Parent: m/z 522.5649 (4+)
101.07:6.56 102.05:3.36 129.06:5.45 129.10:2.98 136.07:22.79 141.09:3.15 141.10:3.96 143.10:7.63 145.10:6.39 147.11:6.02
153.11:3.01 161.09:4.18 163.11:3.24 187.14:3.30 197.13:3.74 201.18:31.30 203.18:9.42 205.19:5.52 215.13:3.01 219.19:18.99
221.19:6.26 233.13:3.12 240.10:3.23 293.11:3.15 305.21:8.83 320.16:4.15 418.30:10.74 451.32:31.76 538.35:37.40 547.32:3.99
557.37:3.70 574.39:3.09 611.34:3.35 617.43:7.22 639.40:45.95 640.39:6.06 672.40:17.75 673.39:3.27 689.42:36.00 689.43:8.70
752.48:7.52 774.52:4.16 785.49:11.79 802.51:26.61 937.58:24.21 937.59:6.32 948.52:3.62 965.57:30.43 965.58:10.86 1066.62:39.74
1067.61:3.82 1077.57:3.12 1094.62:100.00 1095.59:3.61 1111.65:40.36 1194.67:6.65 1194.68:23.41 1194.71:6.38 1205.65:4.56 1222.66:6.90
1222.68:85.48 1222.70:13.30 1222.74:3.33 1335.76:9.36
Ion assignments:
y1 +K(itraq8) 451.32
y2 +S 538.35
y3 +T 639.40
y4 +I 752.48
b1 +(itraq8)-I 418.30
b3 +RD 689.42
b4 +L 802.51
b5 +Y 965.57
b6 +E 1094.62
b7 +Q 1222.68
b8 +I 1335.76
b2-NH3 557.37
b3-NH3 672.40
b4-NH3 785.49
b7-NH3 1205.65
a4 774.52
a5 937.58
a6 1066.62
a7 1194.68
int(YE) 293.11
imm Q 101.07
imm Y 136.07
cleaved tag 305.21
Peptide matches:
1. (itraq8)-IRDLYEQIITSK(itraq8) (99%)
Molecular formula: C80[13C]14H159N23[15N]2O27
Calculated mass: 2086.2248 Da
Precursor mass error: +2.7 ppm
Cleavages seen: 10 of 11
Taxon: Arachis hypogaea
Observed mass: 2086.230 Da

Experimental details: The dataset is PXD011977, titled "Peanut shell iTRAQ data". The sample under study is from Arachis hypogaea. Conditions of this sample: run type: fraction series; material: shell; extract: high-pH reversed-phase peptide fraction; itraq channels: mixed treatment conditions. The digesting enzyme was trypsin. Acquired on TripleTOF 5600.